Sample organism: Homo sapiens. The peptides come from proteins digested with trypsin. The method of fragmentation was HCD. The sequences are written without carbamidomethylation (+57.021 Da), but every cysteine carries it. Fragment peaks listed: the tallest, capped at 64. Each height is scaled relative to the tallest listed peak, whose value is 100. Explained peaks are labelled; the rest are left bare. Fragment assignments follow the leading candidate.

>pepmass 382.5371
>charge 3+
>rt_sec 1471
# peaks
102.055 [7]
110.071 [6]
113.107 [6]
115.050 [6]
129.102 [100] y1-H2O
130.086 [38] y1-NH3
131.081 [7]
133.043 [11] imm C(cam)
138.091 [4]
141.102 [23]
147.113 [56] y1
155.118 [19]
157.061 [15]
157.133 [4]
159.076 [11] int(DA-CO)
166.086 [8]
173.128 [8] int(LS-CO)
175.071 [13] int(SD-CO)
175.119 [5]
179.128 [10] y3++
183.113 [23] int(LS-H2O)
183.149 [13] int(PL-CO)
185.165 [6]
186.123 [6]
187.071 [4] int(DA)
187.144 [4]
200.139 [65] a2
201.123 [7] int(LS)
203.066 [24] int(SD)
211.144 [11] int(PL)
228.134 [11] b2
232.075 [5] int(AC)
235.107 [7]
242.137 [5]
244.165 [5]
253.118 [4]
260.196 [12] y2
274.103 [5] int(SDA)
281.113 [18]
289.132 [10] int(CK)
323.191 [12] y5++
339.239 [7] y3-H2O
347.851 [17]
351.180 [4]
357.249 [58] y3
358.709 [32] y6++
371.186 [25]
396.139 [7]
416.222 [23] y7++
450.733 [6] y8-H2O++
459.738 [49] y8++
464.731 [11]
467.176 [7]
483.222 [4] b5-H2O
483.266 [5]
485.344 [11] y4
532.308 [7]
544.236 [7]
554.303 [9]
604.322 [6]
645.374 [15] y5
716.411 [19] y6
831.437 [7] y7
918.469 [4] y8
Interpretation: NLSDACKPLK 99%
Modifications: only the fixed ones | Bonds covered: 8 of 9 | Observed mass: 1144.589 Da